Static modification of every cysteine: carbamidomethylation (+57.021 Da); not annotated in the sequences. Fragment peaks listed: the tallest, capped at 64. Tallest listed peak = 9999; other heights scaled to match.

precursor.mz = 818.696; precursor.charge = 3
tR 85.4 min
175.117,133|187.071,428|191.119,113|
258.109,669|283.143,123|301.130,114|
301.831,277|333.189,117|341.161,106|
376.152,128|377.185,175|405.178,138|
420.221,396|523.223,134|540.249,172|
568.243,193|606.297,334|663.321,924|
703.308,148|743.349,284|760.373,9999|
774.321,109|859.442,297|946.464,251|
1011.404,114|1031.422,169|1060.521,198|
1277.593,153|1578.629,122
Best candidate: GEAFYYGGWFSENSVPGWSGTR (confident, 99%)
Formula: C114H148N28O34; Theoretical neutral mass: 2453.0713 Da; Bond coverage: 14 of 21; Protein match: Attractin/MKLN-like beta-propeller domain-containing protein (SMACR_08932, A0A8S8ZS68); Position in protein: 172-193; Taxon: Sordaria macrospora; Residues the ladder does not order: G1-E2, Y6-W9, F10-E12, G20-T21
Annotation: 175.117 (y1); 333.189 (y3); 420.221 (y4); 606.297 (y5); 663.321 (y6); 760.373 (y7); 859.442 (y8); 946.464 (y9); 1060.521 (y10); 187.071 (b2); 258.109 (b3); 405.178 (b4); 568.243 (b5); 1031.422 (b9); 743.349 (y7-NH3); 1578.629 (b14-NH3); 377.185 (a4); 540.249 (a5); 301.130 (internal-GGW); 341.161 (internal-PGW)

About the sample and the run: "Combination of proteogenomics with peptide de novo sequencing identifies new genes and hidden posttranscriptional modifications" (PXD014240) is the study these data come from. Organism(s): Sordaria macrospora. Conditions of this sample: strain: R19027 (wild type); genotype: wild type; genome: PRJNA391581; material: mycelium; time: 7 days; medium: BMM liquid medium; method: trypsin digestion, pH 8. Proteins were cut into peptides with trypsin.